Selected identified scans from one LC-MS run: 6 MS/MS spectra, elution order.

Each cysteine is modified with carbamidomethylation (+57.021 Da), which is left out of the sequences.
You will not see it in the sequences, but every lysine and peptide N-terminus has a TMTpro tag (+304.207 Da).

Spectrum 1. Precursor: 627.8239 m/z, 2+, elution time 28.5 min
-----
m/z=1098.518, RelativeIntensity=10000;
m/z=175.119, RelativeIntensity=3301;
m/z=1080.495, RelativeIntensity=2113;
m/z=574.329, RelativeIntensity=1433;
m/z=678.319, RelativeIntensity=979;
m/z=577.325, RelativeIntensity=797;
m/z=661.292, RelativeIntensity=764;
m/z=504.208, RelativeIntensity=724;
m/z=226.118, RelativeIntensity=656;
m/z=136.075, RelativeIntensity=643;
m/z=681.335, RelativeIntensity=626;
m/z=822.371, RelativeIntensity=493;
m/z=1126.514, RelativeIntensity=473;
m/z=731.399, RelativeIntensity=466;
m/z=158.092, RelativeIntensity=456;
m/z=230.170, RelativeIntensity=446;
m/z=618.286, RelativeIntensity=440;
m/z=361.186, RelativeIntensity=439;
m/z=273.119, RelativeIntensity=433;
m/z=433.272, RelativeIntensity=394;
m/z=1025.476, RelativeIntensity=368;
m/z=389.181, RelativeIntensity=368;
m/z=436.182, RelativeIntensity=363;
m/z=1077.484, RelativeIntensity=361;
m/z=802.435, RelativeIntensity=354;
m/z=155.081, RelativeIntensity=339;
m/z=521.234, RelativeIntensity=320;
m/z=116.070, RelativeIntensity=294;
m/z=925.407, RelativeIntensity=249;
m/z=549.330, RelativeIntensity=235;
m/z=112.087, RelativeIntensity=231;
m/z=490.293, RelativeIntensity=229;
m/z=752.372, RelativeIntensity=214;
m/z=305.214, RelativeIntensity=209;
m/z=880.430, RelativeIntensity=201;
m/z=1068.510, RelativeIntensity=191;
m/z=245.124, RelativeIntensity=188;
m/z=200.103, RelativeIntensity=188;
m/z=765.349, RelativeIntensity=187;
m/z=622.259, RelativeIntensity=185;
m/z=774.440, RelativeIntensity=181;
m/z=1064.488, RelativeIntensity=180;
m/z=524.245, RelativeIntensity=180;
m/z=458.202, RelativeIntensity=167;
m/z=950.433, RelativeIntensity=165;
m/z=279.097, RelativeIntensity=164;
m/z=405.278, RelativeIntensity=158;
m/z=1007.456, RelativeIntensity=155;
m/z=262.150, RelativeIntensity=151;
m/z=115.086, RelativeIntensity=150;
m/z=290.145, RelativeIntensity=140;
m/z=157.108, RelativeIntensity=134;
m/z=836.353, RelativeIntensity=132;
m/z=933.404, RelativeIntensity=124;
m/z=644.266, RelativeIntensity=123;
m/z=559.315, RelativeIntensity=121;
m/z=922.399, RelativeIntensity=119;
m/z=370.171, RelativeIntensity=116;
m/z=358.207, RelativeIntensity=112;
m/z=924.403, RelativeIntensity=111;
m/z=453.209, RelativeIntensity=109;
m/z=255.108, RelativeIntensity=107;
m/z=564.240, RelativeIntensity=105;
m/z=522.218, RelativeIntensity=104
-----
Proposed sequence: QGSPGAYDR
Estimated probability: 0.99
Alternative assignments: none found
Peaks accounted for:
  175.119 y1
  290.145 y2
  453.209 y3
  524.245 y4
  678.319 y6
  765.349 y7
  822.371 y8
  433.272 b1
  490.293 b2
  577.325 b3
  731.399 b5
  802.435 b6
  157.108 y1-H2O
  158.092 y1-NH3
  273.119 y2-NH3
  436.182 y3-NH3
  564.240 y5-NH3
  661.292 y6-NH3
  559.315 b3-H2O
  405.278 a1
  549.330 a3
  774.440 a6
  226.118 int PGA
  389.181 int PGAY
  504.208 int PGAYD
  112.087 immonium R-NH3
  136.075 immonium Y
  305.214 intact tag

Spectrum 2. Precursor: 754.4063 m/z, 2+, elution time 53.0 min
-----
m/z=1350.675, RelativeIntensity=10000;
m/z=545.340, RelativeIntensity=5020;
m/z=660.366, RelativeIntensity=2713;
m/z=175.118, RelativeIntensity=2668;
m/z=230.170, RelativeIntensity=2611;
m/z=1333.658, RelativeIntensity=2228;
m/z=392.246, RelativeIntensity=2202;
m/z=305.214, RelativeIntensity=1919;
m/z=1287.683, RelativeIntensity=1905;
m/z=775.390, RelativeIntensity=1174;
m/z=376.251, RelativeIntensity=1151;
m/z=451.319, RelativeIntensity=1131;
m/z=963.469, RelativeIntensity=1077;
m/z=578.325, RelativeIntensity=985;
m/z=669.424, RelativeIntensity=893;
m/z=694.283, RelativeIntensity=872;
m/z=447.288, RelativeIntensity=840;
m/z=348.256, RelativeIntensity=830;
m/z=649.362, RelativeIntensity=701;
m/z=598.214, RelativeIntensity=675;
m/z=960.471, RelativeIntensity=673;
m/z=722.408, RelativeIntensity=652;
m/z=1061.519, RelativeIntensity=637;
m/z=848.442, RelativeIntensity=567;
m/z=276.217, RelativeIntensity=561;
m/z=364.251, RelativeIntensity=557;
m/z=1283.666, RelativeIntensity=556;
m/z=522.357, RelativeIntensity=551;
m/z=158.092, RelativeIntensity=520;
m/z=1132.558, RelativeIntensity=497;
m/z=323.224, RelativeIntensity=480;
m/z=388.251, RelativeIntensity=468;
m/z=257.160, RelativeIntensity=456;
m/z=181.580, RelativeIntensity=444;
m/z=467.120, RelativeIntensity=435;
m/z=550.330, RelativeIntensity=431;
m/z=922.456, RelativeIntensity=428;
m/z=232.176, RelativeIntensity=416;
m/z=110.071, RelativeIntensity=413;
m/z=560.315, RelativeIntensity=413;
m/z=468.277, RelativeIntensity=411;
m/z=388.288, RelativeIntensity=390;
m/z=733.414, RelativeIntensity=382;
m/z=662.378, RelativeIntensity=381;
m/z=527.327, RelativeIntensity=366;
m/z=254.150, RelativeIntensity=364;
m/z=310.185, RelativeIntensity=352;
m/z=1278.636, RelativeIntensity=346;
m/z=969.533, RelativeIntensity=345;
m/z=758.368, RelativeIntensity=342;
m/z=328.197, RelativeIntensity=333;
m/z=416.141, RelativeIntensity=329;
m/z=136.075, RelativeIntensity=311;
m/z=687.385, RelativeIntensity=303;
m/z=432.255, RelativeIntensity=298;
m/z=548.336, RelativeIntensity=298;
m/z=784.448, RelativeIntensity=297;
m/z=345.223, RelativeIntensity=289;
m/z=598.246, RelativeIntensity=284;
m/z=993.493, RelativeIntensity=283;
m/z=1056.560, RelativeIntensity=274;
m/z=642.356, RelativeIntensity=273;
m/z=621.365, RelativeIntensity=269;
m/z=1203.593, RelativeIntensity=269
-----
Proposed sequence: AATGGADDLSAVR
Estimated probability: 0.99
Alternative assignments: none found
Peaks accounted for:
  175.118 y1
  345.223 y3
  432.255 y4
  545.340 y5
  660.366 y6
  775.390 y7
  960.471 y10
  1061.519 y11
  1132.558 y12
  376.251 b1
  447.288 b2
  548.336 b3
  662.378 b5
  733.414 b6
  848.442 b7
  963.469 b8
  158.092 y1-NH3
  257.160 y2-NH3
  328.197 y3-NH3
  527.327 y5-H2O
  642.356 y6-H2O
  758.368 y7-NH3
  348.256 a1
  305.214 intact tag

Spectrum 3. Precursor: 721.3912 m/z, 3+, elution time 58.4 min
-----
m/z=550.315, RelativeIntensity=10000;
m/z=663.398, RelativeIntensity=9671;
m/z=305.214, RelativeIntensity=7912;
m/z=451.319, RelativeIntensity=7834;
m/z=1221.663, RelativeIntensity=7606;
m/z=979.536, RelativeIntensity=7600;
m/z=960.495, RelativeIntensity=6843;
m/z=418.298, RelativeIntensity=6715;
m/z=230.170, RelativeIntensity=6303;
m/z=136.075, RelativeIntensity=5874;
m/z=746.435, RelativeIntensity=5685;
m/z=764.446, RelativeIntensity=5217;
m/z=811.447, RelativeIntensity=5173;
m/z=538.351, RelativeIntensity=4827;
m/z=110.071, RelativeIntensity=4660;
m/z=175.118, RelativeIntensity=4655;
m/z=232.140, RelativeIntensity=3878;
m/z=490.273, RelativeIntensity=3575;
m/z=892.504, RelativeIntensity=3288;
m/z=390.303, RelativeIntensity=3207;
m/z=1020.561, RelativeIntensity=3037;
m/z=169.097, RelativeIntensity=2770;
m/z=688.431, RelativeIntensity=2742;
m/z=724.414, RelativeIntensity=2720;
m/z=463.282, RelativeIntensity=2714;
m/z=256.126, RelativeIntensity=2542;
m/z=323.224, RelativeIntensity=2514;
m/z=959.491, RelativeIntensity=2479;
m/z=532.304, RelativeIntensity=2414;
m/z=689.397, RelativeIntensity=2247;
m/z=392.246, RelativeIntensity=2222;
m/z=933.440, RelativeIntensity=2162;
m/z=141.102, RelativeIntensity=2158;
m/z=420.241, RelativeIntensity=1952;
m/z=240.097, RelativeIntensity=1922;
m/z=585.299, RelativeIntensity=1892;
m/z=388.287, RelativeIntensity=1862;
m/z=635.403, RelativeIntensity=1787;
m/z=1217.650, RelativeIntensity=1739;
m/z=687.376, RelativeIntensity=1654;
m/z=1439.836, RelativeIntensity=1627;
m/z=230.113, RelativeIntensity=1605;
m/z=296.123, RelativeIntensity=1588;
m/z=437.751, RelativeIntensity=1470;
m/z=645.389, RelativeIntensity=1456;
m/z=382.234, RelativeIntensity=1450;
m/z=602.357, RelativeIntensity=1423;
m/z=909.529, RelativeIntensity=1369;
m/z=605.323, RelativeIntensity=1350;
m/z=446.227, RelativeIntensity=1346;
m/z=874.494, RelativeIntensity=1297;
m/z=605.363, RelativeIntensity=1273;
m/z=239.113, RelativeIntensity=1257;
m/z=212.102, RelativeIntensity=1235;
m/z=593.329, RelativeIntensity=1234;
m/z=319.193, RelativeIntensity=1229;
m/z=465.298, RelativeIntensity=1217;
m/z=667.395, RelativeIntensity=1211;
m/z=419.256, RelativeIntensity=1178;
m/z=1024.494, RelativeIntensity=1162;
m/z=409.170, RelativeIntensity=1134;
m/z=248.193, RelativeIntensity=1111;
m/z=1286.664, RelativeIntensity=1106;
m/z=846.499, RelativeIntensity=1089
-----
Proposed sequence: SASLTQQYPASGESK
Estimated probability: 0.99
Alternative assignments: none found
Peaks accounted for:
  451.319 y1
  538.351 y2
  667.395 y3
  724.414 y4
  811.447 y5
  979.536 y7
  490.273 y7++
  392.246 b1
  463.282 b2
  550.315 b3
  663.398 b4
  764.446 b5
  892.504 b6
  1020.561 b7
  532.304 b3-H2O
  645.389 b4-H2O
  746.435 b5-H2O
  874.494 b6-H2O
  635.403 a4
  141.102 int PA-CO
  169.097 int PA
  212.102 int TQ-H2O
  230.113 int TQ
  136.075 immonium Y
  305.214 intact tag

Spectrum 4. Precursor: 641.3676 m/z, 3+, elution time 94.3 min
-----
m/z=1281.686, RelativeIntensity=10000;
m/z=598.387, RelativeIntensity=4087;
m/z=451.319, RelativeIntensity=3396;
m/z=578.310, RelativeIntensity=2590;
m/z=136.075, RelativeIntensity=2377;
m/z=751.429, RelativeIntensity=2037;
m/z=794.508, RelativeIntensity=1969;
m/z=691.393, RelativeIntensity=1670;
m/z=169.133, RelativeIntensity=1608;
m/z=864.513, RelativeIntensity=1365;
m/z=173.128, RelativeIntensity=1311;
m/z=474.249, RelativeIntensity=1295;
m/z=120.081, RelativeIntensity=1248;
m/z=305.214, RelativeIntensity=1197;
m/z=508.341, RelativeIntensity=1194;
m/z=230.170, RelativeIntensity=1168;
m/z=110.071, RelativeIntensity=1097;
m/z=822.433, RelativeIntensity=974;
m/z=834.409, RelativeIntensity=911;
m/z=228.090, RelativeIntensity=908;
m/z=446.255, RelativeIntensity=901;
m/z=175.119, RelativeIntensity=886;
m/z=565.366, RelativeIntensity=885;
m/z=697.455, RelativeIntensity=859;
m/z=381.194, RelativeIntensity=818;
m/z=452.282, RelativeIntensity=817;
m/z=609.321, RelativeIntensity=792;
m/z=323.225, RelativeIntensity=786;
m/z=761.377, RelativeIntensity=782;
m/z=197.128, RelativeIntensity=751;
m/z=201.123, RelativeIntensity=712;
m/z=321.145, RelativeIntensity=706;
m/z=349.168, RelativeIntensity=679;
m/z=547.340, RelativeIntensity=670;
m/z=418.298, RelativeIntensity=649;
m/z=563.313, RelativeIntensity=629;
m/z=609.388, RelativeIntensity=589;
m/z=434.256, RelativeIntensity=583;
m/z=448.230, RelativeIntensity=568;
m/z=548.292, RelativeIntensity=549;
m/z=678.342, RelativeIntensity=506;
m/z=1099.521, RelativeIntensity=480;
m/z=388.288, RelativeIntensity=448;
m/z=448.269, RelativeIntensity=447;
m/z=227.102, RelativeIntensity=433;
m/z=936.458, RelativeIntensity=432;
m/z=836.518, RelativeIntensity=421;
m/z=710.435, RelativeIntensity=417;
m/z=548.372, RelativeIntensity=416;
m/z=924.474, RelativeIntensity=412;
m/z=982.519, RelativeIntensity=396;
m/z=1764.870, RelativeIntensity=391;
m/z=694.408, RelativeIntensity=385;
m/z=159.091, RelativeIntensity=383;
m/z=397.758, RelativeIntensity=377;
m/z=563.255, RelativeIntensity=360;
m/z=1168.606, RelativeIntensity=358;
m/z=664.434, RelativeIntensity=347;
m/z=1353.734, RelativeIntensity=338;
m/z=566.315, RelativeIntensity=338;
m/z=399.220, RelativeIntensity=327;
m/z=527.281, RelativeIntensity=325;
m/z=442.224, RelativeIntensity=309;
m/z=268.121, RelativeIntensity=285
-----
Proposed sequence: EIFGLYGQTTGK
Estimated probability: 0.99
Alternative assignments: none found
Peaks accounted for:
  451.319 y1
  508.341 y2
  609.388 y3
  710.435 y4
  434.256 b1
  547.340 b2
  694.408 b3
  751.429 b4
  864.513 b5
  836.518 a5
  120.081 immonium F
  136.075 immonium Y
  305.214 intact tag

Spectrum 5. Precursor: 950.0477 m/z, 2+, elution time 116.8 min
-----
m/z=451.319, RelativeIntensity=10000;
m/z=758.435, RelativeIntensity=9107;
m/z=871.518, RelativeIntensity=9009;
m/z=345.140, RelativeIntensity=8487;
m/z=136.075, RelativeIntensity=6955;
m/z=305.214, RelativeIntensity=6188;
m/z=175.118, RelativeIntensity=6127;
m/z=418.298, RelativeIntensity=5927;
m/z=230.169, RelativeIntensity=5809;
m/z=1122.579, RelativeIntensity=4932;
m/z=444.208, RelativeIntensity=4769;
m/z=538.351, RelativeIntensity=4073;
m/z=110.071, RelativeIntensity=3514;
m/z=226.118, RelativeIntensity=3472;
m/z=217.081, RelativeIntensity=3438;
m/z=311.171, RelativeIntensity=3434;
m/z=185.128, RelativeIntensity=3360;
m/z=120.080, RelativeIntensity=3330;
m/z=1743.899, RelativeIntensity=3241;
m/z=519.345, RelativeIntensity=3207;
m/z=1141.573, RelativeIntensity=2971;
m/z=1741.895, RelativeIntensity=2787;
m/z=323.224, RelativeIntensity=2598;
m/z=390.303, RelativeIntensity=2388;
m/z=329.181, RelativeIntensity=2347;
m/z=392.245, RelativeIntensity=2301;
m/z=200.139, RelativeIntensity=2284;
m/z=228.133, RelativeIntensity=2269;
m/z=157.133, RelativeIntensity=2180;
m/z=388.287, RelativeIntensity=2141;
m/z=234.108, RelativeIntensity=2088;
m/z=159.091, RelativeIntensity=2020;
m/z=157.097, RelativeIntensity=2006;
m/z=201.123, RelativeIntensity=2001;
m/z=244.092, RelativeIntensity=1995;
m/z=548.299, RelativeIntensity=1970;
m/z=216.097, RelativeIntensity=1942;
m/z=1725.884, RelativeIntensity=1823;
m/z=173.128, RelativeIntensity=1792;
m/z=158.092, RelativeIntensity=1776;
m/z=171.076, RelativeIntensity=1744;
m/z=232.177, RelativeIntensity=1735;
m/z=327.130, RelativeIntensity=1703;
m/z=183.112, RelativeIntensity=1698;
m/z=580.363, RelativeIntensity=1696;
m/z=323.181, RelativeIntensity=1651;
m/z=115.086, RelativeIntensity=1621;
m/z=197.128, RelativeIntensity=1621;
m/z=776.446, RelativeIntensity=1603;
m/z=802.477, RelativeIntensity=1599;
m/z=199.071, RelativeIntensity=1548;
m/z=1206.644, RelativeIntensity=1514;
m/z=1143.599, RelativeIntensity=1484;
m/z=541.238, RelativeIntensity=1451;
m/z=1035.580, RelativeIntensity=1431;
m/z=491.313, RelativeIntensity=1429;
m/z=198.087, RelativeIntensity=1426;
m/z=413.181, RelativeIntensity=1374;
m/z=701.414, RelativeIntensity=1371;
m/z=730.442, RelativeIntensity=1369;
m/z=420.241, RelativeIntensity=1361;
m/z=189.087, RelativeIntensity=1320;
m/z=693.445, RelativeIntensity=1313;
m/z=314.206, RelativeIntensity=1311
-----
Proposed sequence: LTPWEQFLEK
Estimated probability: 0.99
Alternative assignments: none found
Peaks accounted for:
  451.319 y1
  580.363 y2
  693.445 y3
  418.298 b1
  519.345 b2
  802.477 b4
  1206.644 b7
  390.303 a1
  120.080 immonium F
  159.091 immonium W
  305.214 intact tag

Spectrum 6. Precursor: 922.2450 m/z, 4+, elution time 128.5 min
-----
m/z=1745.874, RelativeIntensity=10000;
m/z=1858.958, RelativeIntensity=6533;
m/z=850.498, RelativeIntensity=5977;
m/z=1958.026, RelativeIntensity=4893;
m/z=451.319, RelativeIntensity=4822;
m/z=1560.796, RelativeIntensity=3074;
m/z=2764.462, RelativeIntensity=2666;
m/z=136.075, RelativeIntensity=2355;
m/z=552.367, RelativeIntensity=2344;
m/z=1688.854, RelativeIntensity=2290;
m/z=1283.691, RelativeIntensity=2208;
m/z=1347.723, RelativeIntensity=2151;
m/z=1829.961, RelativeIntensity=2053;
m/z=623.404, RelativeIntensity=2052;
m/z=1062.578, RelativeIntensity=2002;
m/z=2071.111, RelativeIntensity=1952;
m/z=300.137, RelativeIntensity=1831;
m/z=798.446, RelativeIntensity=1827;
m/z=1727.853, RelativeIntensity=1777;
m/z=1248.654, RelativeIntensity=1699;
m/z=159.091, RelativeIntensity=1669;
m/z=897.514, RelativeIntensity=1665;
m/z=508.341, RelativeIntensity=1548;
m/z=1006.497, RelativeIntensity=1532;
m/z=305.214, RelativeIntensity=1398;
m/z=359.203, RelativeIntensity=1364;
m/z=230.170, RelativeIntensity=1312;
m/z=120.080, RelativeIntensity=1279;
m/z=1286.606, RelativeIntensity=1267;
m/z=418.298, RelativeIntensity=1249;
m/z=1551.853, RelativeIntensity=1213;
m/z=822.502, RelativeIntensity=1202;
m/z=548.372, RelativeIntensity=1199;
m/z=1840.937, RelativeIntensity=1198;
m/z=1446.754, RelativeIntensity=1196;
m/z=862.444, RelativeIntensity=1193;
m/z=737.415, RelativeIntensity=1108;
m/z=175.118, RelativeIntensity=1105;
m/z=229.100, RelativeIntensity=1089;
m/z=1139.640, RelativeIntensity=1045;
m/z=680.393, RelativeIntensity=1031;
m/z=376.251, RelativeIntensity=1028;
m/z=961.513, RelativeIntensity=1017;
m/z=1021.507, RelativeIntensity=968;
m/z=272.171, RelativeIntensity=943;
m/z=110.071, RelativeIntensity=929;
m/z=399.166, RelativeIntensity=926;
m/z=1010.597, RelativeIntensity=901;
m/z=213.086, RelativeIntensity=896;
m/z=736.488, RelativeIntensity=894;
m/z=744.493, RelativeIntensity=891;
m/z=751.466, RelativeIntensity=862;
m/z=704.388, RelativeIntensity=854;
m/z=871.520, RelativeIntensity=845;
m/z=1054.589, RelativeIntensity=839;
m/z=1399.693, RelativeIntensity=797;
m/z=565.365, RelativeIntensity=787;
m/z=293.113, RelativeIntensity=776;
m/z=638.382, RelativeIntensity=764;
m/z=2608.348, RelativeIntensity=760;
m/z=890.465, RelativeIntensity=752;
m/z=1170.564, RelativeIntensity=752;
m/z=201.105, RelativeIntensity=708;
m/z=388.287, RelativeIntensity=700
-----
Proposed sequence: VNLIGEHTDYNQGLVLPMALELVTVM(ox)VGSPR
Estimated probability: 0.90
Alternative assignments: none found
Peaks accounted for:
  175.118 y1
  272.171 y2
  359.203 y3
  862.444 y8
  961.513 y9
  744.493 b4
  1283.691 b9
  1446.754 b10
  1560.796 b11
  1688.854 b12
  1745.874 b13
  1858.958 b14
  1958.026 b15
  2071.111 b16
  798.446 y8-CH4SO
  897.514 y9-CH4SO
  1010.597 y10-CH4SO
  1139.640 y11-CH4SO
  1551.853 y15-CH4SO
  1054.589 y20-H2O++
  1727.853 b13-H2O
  1840.937 b14-H2O
  201.105 int PM-CO
  229.100 int PM
  300.137 int PMA
  110.071 immonium H
  136.075 immonium Y
  305.214 intact tag

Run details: The sample analysed here came from Mus musculus. Conditions of this sample: material: chondrocytes; extract: total protein (unenriched); fraction: 03. Digestion enzyme: trypsin. Acquired on Orbitrap Fusion Lumos.